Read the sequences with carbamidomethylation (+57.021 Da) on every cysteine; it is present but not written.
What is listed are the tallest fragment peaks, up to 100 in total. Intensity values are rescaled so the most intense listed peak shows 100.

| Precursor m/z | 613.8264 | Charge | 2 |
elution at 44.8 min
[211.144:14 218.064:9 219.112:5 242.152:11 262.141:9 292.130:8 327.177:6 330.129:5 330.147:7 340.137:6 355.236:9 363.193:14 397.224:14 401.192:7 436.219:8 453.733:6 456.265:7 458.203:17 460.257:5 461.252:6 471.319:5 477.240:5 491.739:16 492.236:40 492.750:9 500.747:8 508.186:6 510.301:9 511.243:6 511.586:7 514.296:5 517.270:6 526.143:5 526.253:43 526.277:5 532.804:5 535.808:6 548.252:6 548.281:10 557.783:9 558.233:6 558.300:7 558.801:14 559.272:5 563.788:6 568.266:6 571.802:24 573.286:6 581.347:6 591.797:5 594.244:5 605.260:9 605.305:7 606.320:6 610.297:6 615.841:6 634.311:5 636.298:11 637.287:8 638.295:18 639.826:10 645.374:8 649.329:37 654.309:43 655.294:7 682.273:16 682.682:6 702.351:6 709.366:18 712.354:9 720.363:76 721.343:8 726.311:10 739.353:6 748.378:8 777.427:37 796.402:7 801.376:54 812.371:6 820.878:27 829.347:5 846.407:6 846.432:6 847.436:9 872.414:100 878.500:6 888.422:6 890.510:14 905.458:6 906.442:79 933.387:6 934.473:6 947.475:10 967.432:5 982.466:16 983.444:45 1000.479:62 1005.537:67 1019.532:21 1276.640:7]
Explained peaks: {"262.141": "y2", "355.236": "b3", "363.193": "y3", "401.192": "y6²⁺", "460.257": "internal LQAF", "491.739": "y8-H2O²⁺", "492.236": "y8-NH3²⁺", "500.747": "y8²⁺", "526.253": "y4", "548.281": "y9-H2O²⁺", "605.305": "prec-NH3²⁺", "636.298": "y5-H2O", "637.287": "y5-NH3", "654.309": "y5", "801.376": "y6", "847.436": "b7-NH3", "872.414": "y7", "982.466": "y8-H2O", "983.444": "y8-NH3", "1000.479": "y8"}
Best match: LLQAFQYTDK
Match confidence: 99%
Error: +3.2 ppm; Residues the ladder does not order: D9-K10

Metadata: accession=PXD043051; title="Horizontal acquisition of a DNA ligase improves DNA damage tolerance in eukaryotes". Organism of origin: Adineta vaga. The digest was prepared with trypsin. Run on timsTOF Pro.